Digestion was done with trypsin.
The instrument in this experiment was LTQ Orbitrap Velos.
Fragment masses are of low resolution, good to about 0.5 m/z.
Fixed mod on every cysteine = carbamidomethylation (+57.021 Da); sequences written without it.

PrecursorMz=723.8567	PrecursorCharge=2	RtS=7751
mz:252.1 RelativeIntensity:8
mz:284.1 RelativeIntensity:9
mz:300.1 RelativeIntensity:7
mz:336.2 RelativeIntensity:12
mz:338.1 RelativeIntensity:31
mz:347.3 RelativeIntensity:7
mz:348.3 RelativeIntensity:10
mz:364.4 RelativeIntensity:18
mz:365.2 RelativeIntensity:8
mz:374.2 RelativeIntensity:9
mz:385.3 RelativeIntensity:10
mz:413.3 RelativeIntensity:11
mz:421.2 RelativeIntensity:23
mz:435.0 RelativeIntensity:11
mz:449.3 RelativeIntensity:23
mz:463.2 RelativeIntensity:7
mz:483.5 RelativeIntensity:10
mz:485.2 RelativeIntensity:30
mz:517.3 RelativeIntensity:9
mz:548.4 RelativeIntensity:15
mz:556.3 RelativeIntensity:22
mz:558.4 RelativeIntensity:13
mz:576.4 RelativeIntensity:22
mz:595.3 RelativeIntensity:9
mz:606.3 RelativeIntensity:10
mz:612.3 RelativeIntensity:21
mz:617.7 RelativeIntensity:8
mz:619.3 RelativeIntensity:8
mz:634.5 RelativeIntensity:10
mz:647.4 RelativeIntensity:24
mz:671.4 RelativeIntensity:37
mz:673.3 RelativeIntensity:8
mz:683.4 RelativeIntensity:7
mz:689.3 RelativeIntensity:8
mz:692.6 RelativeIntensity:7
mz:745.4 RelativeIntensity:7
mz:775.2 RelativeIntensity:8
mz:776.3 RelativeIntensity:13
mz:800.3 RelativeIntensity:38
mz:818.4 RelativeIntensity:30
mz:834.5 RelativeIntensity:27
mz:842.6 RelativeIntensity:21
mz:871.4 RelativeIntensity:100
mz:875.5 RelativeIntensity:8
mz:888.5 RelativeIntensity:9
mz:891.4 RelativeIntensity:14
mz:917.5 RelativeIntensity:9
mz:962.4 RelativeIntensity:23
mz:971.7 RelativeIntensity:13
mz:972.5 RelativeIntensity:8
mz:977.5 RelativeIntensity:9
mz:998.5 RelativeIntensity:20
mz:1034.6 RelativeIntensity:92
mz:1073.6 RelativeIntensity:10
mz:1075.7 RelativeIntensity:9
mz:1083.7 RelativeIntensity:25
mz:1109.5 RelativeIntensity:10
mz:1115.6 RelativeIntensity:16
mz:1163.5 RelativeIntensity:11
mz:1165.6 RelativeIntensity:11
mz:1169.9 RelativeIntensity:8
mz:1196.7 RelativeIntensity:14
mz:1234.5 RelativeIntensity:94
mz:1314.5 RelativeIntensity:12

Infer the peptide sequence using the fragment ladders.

Since the precursor at m/z 723.8567 has charge 2+, its neutral mass is 1445.699 Da.

y ions in order from the C-terminus, measured from water plus a proton (19.018):
y2 338.1: +319.1 = possibly R + Y
y3 485.2: +147.1 = F
y4 556.3: +71.1 = A
y5 671.4: +115.1 = D
y6 800.3: +128.9 = E
y7 871.4: +71.1 = A
y8 1034.6: +163.2 = Y
y9 1163.5: +128.9 = E
y10 1234.5: +71.0 = A
The last y ion falls 212.2 short of MH+, which corresponds to possibly D + P, or L/I + V

In the b series, reading runs from the N-terminus and begins at a proton (1.007):
b(n) 284.1: +283.1 = possibly P + W
b(n) 413.3: +129.2 = E
b(n) 576.4: +163.1 = Y
b(n) 647.4: +71.0 = A
b(n) 776.3: +128.9 = E
b(n) 891.4: +115.1 = D
b(n) 962.4: +71.0 = A
b(n) 1109.5: +147.1 = F
Going from the last b ion to the whole peptide (MH+ minus water): 319.2 = possibly R + Y

Reading, N- to C-terminus: {212.2}AEYAEDAF{319.1} (unresolved stretches are given as masses).

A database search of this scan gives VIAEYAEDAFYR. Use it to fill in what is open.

- VI: calculated 212.152, observed 212.2
- YR: calculated 319.164, observed 319.1
Its calculated mass is 1445.683 Da, and the precursor gives 1445.699.

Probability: 99%
Annotation: y2 at 338.1, y3 at 485.2, y4 at 556.3, y5 at 671.4, y6 at 800.3, y7 at 871.4, y8 at 1034.6, y9 at 1163.5, y10 at 1234.5, b3 at 284.1, b4 at 413.3, b5 at 576.4, b6 at 647.4, b7 at 776.3, b8 at 891.4, b9 at 962.4, b10 at 1109.5, b5-H2O at 558.4, a4 at 385.3, a5 at 548.4, a6 at 619.3